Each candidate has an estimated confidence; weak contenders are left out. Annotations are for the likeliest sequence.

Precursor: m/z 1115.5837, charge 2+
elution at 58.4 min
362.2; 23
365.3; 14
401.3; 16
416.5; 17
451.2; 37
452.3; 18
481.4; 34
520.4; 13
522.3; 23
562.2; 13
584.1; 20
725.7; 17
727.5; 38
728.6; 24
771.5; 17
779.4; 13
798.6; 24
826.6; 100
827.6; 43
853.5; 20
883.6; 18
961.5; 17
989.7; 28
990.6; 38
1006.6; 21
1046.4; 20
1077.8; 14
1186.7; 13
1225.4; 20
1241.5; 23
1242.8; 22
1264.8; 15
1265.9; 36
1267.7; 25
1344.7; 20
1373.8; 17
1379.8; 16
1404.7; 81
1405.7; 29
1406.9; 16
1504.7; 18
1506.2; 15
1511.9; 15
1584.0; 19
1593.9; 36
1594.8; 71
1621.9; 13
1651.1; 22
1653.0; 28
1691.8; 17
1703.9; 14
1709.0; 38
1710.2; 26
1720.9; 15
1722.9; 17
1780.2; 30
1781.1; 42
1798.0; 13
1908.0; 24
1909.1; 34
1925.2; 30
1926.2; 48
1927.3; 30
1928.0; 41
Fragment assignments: y1 +K(+304.21) 451.2, y2 +A 522.3, y8 1241.5, y9 +Y 1404.7, y11 +FV 1651.1, b1 +(+304.21)-G 362.2, b4 +FAF 727.5, b5 +V 826.6, b6 +Y 989.7, b8 +FE 1265.9, b9 +N 1379.8, b11 +VD 1593.9, b12 +D 1709.0, y12-H2O 1703.9, b3-H2O 562.2, b12-NH3 1691.8, a2 481.4, a5 798.6, a6 961.5, b5 isotope 827.6, y9 isotope 1405.7
Ranking:
1. (+304.21)-GFAFVYFENVDDAK(+304.21): near certain
PTMs: an iTRAQ 8-plex tag on the N-terminus and an iTRAQ 8-plex tag on K14
Calculated monoisotopic mass: 2229.1567 Da
Mass error: -1.7 ppm
Bond coverage: 10 of 13
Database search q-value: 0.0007
Protein match: Transformer-2 protein homolog beta (Tra2b, P62997)
Residues: 160-173
Order not fixed by the main ion series: F2-A3, F7-E8, V10-D11

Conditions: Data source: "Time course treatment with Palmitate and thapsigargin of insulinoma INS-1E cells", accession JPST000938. The sample was taken from Rattus rattus. Experimental condition: material: INS-1E insulinoma cells; strain: INS-1E. Protease for the digest: trypsin. Tandem mass spectra were obtained on LTQ Orbitrap Velos by means of CID fragmentation. Low-resolution MS/MS; allow 0.5 m/z on fragment masses.